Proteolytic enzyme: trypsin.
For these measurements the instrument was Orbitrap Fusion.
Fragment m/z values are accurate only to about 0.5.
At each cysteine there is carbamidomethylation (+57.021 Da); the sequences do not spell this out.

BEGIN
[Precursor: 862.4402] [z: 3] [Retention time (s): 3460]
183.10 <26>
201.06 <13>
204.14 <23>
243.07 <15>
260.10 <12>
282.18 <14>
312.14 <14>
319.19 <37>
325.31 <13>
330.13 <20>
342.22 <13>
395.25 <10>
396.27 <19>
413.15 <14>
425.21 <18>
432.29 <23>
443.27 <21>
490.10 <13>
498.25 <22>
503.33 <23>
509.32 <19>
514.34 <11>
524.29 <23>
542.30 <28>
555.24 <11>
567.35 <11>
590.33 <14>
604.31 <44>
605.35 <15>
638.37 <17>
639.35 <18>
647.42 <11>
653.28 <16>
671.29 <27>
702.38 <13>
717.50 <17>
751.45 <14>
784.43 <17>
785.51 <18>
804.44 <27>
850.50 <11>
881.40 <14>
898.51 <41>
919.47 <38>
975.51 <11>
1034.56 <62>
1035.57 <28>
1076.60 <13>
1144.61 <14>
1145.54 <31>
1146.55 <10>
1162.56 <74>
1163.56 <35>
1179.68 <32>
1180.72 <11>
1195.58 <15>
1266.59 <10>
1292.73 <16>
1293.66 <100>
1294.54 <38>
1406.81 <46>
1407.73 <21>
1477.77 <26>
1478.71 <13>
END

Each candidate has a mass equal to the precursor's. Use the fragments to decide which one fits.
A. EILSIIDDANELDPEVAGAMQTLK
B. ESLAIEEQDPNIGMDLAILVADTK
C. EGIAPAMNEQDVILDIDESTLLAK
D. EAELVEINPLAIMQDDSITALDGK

Option D, EAELVEINPLAIMQDDSITALDGK. The b and y ion matches total 7 for A, 3 for B, 1 for C and 23 for D.

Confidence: almost certain, 99%
Peak identities: 1293.66 [y12] | 1162.56 [y11] | 1034.56 [y10] | 1406.81 [y13] | 604.31 [y6] | 898.51 [b8] | 919.47 [y9] | 1294.54 [y12 isotope] | 319.19 [y3] | 1163.56 [y11 isotope] | 1179.68 [b11] | 1145.54 [y11-NH3] | 542.30 [b5] | 1035.57 [y10 isotope] | 671.29 [b6] | 804.44 [y8] | 183.10 [b2-H2O] | 1477.77 [y14] | 204.14 [y2] | 432.29 [y4] | 503.33 [y5] | 524.29 [b5-H2O] | 443.27 [b4] | 1407.73 [y13 isotope] | 330.13 [b3] | 425.21 [b4-H2O] | 717.50 [y7] | 784.43 [b7] | 1292.73 [b12] | 653.28 [b6-H2O] | 605.35 [y6 isotope] | 1144.61 [y11-H2O] | 881.40 [b8-NH3] | 312.14 [b3-H2O] | 1478.71 [y14 isotope] | 201.06 [b2] | 1180.72 [b11 isotope] | 514.34 [a5] | 1146.55 [y11-NH3 isotope]